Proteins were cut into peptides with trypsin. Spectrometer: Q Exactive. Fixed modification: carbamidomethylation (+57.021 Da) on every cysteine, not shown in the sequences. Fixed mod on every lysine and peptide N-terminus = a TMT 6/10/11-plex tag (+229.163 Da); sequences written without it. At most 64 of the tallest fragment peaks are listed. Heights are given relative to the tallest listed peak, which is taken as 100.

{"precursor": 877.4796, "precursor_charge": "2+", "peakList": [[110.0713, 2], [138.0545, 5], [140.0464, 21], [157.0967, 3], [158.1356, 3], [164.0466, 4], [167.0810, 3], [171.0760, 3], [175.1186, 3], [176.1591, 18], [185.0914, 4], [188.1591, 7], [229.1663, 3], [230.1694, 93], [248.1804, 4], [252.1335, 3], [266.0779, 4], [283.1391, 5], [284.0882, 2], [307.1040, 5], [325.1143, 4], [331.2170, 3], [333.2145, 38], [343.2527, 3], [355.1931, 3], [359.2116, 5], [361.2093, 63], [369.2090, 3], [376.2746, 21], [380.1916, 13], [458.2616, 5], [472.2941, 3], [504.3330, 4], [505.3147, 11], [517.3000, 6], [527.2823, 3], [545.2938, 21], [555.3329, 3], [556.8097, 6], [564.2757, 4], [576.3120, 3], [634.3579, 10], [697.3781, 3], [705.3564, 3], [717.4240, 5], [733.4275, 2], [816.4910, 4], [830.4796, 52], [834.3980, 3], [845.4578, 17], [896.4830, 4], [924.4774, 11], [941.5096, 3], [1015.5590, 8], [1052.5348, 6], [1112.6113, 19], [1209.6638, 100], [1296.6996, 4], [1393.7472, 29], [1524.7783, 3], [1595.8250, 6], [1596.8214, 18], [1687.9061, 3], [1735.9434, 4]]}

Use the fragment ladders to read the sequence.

Since the precursor at m/z 877.4796 has charge 2+, its neutral mass is 1752.945 Da.

y series, read from the C-terminus, starting from water plus a proton (19.018):
y1 376.2746: +357.2568 = K(+229.16)
y2 505.3147: +129.0401 = E
y3 634.3579: +129.0432 = E
y4 733.4275: +99.0696 = V
y5 830.4796: +97.0521 = P
y7 1015.5590: +185.0794 = a gap that could be A + N, or G + Q
y8 1112.6113: +97.0523 = P
y9 1209.6638: +97.0525 = P
y10 1296.6996: +87.0358 = S
y11 1393.7472: +97.0476 = P
Spacing between the final y ion and MH+: 360.20 = M with the terminal +229.16

The b series is read from the N-terminus and starts from a proton (1.007):
b1 361.2093: +360.2020 = M with the terminal +229.16
b2 458.2616: +97.0523 = P
b3 545.2938: +87.0322 = S
b? 924.4774: +379.1836 = a gap of unknown composition

From these steps alone: MPSPP(185.0794 Da)PVEEK.

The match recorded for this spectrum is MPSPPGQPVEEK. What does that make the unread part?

Gap 185.0794 -> GQ (185.080)
Its calculated mass is 1752.949 Da, and the precursor gives 1752.945.

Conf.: near certain
Assigned peaks: {"internal PS-CO": 157.0967, "internal PS-H2O": 167.0810, "internal PS": 185.0914, "intact tag": 230.1694, "internal PPG": 252.1335, "internal PGQ": 283.1391, "a1": 333.2145, "b1": 361.2093, "y1": 376.2746, "internal PPGQ": 380.1916, "b2": 458.2616, "y2": 505.3147, "a3": 517.3000, "b3-H2O": 527.2823, "b3": 545.2938, "y8++": 556.8097, "internal PSPPGQ": 564.2757, "internal PPGQPV": 576.3120, "y3": 634.3579, "y11++": 697.3781, "y4": 733.4275, "y5": 830.4796, "a7": 896.4830, "b7": 924.4774, "y6-NH3": 941.5096, "y7": 1015.5590, "y8": 1112.6113, "y9": 1209.6638, "y10": 1296.6996, "y11": 1393.7472}